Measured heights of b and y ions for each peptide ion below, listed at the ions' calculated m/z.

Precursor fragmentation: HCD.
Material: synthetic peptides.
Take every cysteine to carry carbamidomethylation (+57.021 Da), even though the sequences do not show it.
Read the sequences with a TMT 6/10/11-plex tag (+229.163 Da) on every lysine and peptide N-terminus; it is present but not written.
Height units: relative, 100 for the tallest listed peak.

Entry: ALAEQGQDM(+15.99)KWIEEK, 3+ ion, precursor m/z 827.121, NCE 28
301.207	26	b1
376.276	26	y1
414.291	26	b2
485.328	17	b3
505.318	24	y2
614.371	27	b4
634.361	23	y3
645.895	13	y6++
719.412	100	y7++
742.430	23	b5
747.445	23	y4
773.919	21	b10++
776.926	9	y8++
799.451	8	b6
866.958	16	b11++
869.466	10	y10++
923.500	11	b12++
933.524	23	y5
988.022	12	b13++
998.017	10	y12++
1033.535	14	y13++
1042.537	40	b8
1052.543	11	b14++
1090.077	11	y14++

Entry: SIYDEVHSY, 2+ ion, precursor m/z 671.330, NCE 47
182.081	4	y1
269.113	1	y2
317.202	30	b1
406.172	1	y3
430.286	24	b2
593.350	13	b3
708.377	100	b4
837.419	29	b5
936.488	1	b6

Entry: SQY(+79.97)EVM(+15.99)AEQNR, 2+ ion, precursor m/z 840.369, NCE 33
175.119	79	y1
289.162	26	y2
317.202	78	b1
417.220	100	y3
445.261	52	b2
546.263	37	y4
617.300	60	y5
688.290	20	b3
764.336	19	y6
817.333	77	b4
863.404	16	y7
916.401	74	b5
1063.437	37	b6
1134.474	18	b7
1235.476	9	y9
1263.517	31	b8
1391.575	7	b9
1505.618	9	b10

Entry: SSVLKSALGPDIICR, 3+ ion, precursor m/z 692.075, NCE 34
175.119	22	y1
317.202	7	b1
335.150	5	y2
387.202	1	y6++
404.234	6	b2
448.234	4	y3
487.326	19	b5++
503.303	9	b3
530.842	17	b6++
561.318	51	y4
566.361	42	b7++
616.387	7	b4
622.903	42	b8++
651.413	22	b9++
676.345	2	y5
729.919	5	y11++
757.453	100	b11++
773.397	9	y6
786.461	8	y12++
813.995	19	b12++
830.419	19	y7
835.995	5	y13++
870.537	11	b13++
879.511	7	y14++
943.503	9	y8
950.553	9	b14++
1014.540	3	y9
1101.572	9	y10

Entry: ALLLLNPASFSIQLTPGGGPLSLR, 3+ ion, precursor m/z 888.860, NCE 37
175.119	11	y1
288.203	3	y2
301.207	4	b1
375.235	5	y3
414.291	9	b2
427.248	7	y9++
527.375	20	b3
640.460	42	b4
642.393	2	y6
699.415	4	y7
753.544	46	b5
756.436	8	y8
853.489	100	y9
867.586	100	b6
954.537	42	y10
1035.676	7	b8
1067.621	28	y11
1122.708	6	b9
1195.679	21	y12
1308.763	7	y13
1395.795	6	y14

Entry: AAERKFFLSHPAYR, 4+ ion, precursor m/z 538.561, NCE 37
175.119	43	y1
253.640	32	y4++
301.207	3	b1
322.169	5	y5++
329.198	4	b4++
338.182	9	y2
338.887	1	b5+++
365.685	2	y6++
372.244	3	b2
387.910	3	b6+++
409.219	20	y3
436.932	5	b7+++
474.627	3	b8+++
501.287	7	b3
503.638	20	b9+++
506.272	100	y4
549.324	55	b10+++
550.986	7	y11+++
581.361	2	b6++
581.675	7	b11+++
605.354	15	b12+++
643.331	9	y5
654.895	7	b7++
657.388	3	b4
659.709	13	b13+++
711.437	8	b8++
730.363	11	y6
747.925	3	y10++
754.953	21	b9++
823.483	9	b10++
843.447	4	y7
990.516	2	y8
1137.584	2	y9

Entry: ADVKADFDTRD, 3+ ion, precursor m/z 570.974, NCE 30
301.207	1	b1
391.194	68	y3
416.234	7	b2
436.784	2	b4++
472.302	1	b5++
529.816	24	b6++
603.350	2	b7++
648.343	9	y9++
653.289	6	y5
660.864	100	b8++
705.857	1	y10++
711.387	2	b9++

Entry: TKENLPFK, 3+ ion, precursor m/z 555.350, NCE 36
310.702	14	y3++
331.218	3	b1
344.742	4	b2++
376.276	25	y1
409.263	23	b3++
466.284	90	b4++
522.826	53	b5++
523.344	39	y2
571.353	6	b6++
620.397	100	y3
644.887	6	b7++
667.416	7	y7++
733.481	11	y4
817.518	2	b3
847.524	7	y5
931.561	15	b4
976.567	4	y6
1044.645	12	b5
1288.767	1	b7

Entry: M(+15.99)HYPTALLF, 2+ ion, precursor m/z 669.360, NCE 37
166.086	10	y1
279.170	10	y2
377.206	4	b1
387.694	7	b4++
438.218	53	b5++
473.736	42	b6++
514.265	57	b2
530.278	4	b7++
677.328	100	b3
875.428	4	b5
946.465	18	b6
1059.549	6	b7

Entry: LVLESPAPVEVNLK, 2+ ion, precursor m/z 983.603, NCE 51
343.254	100	b1
376.276	13	y1
442.323	56	b2
489.360	5	y2
555.407	21	b3
603.403	3	y3
684.449	15	b4
702.471	2	y4
771.481	6	b5
939.571	2	b7

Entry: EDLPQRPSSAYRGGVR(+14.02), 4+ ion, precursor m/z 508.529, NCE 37
189.135	14	y1
279.677	1	y5++
345.224	2	y3
355.193	3	y10+++
359.213	4	b1
361.209	1	y6++
396.727	1	y7++
402.246	21	y4
407.227	1	y11+++
440.243	3	y8++
474.240	66	b2
482.264	7	y13+++
483.759	7	y9++
484.772	7	b6++
519.958	100	y14+++
532.286	46	y10++
533.298	6	b7++
543.956	3	b12+++
558.301	7	y15+++
576.814	2	b8++
587.324	26	b3
614.994	3	b15+++
620.330	8	b9++
655.849	14	b10++
722.892	1	y13++
737.380	3	b11++
812.435	2	b5